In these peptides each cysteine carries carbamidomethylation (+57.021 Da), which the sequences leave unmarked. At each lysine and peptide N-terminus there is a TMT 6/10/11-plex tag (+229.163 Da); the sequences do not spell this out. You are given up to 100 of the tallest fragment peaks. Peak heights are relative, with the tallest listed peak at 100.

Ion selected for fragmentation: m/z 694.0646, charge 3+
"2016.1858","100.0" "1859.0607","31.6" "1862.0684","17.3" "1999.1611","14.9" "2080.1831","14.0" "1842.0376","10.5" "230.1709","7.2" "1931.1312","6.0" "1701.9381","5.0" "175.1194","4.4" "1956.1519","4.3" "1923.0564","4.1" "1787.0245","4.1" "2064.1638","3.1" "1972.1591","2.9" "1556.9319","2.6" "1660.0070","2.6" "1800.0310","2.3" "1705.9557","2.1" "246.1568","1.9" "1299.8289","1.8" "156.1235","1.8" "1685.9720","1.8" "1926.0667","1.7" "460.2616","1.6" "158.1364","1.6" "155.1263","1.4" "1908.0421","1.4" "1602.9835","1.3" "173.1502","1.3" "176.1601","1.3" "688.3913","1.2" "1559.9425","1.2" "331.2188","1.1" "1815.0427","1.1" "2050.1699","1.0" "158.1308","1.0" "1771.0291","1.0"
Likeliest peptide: TEGAEKKQQM(ox)AR
Certainty: 0.90
Not ruled out: none close
Mods: oxidation on M10; Formula: C79[13C]12H157N22[15N]3O27S; Theoretical neutral mass: 2079.1715 Da; Precursor error: +0.2 ppm; Intensity explained: 15%; Bond coverage: 5 of 11; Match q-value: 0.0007; Protein match: 14-3-3 protein zeta/delta (YWHAZ, P63104); Residues: 69-80; Measured neutral mass: 2079.172 Da
Peaks accounted for: 175.1194 [y(1)], 246.1568 [y(2)], 331.2188 [b(1)], 460.2616 [b(2)], 1559.9425 [b(8)], 1299.8289 [y(7)-CH4SO], 1556.9319 [y(10)-CH4SO], 1685.9720 [y(11)-CH4SO], 1771.0291 [b(10)-CH4SO], 688.3913 [parent-NH3 3+], 2080.1831 [parent], 230.1709 [tag ion]

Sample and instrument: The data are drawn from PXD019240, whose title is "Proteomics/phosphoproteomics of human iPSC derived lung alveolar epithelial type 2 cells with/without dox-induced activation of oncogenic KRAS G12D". Species sampled: Homo sapiens. Experimental condition: strain: iPSC line with NKX2-1 GFP and SFTPC tdTomato reporters; material: iPSC-derived alveolar epithelial type 2 cells; genotype: doxycycline-inducible KRAS G12D in AAVS1; extract: whole proteome; tmt mix: doxycycline vs vehicle. Proteolysis: trypsin. The data come from Q Exactive HF-X. Note that fragments of known charge are reported as if singly charged.